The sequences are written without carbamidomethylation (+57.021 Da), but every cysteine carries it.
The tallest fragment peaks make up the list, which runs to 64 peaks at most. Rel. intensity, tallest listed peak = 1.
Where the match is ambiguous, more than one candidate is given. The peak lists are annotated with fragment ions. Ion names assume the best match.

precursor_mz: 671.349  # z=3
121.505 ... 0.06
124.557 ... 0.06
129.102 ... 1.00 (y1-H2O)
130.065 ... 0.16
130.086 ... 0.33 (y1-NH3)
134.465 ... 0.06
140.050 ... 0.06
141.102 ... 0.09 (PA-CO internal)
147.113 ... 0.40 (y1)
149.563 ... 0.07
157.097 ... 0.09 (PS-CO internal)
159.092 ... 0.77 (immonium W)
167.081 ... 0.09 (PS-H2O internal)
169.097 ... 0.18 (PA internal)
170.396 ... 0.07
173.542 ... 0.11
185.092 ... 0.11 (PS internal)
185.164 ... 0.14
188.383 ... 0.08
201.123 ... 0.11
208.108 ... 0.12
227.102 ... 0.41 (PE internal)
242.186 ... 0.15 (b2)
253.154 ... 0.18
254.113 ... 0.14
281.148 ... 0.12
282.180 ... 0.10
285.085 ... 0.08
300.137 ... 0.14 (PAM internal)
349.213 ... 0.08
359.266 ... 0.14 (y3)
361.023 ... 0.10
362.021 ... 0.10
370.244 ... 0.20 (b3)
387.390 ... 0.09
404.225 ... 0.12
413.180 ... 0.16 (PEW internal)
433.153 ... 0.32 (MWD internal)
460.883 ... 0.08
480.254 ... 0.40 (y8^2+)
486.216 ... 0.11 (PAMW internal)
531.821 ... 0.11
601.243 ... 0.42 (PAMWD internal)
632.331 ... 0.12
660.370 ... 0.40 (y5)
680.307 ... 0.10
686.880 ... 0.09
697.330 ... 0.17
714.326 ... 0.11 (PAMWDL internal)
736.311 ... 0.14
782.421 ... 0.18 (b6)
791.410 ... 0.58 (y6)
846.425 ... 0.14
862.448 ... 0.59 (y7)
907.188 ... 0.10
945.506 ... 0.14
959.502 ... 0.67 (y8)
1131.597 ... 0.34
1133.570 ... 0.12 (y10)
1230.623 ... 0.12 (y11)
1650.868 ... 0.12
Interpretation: IKQPEWPSSPAMWDLVK
Confidence: 99%
Modifications: none
Formula: C94H142N22O25S
Matched intensity: 68%
Cleavages seen: 10 of 16
Precursor neutral mass: 2011.025 Da
Stretches of unproven order: I1-K2, P4-W6, W13-D14, L15-V16

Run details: Digestion of the proteins employed trypsin. Acquisition instrument: Orbitrap Fusion.